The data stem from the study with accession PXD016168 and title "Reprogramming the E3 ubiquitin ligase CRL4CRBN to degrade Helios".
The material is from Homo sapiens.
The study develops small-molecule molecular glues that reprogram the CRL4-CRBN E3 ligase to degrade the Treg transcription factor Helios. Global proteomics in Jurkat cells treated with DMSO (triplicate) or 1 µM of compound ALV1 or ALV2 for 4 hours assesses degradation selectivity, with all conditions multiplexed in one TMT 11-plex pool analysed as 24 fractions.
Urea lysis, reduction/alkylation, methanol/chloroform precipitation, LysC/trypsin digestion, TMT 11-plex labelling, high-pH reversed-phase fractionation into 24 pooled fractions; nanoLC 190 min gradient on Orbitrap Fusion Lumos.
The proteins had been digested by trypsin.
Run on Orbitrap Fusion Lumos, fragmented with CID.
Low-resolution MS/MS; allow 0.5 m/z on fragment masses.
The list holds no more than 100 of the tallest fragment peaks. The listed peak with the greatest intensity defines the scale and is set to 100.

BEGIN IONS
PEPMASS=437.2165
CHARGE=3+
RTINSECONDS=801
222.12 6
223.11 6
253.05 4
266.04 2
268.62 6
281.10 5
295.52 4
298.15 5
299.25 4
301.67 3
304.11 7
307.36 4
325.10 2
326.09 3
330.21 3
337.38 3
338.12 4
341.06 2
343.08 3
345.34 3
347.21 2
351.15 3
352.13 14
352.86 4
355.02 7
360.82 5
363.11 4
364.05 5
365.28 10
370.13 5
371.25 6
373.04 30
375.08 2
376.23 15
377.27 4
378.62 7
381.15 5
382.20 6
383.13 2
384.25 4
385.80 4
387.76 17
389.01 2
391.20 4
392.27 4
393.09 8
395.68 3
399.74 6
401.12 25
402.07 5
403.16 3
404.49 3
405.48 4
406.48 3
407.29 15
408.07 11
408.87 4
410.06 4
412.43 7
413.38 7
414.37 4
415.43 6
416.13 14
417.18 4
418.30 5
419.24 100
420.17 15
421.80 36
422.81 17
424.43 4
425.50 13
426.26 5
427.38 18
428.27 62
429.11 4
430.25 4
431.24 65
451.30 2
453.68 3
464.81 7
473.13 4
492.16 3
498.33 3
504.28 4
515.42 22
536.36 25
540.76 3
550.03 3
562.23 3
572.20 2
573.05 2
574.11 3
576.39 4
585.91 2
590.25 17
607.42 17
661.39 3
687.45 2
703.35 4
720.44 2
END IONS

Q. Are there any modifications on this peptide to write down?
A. Yes. Present: acetylation on the N-terminus, carbamidomethylation on C8 and a TMT 6/10/11-plex tag on K9.

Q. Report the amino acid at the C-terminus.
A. Lysine (K).

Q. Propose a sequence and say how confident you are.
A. [Acetyl]-MASEELAC[Carbamidomethyl]K[TMT6plex]
Confidence: 90%

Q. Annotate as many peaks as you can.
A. y1 (376.23); y1 iso1 (377.27); b7^2 (387.76); y5^2 (425.50); p-H2O^3 (431.24); y2 (536.36); b5 (590.25); y3 (607.42); y4 (720.44)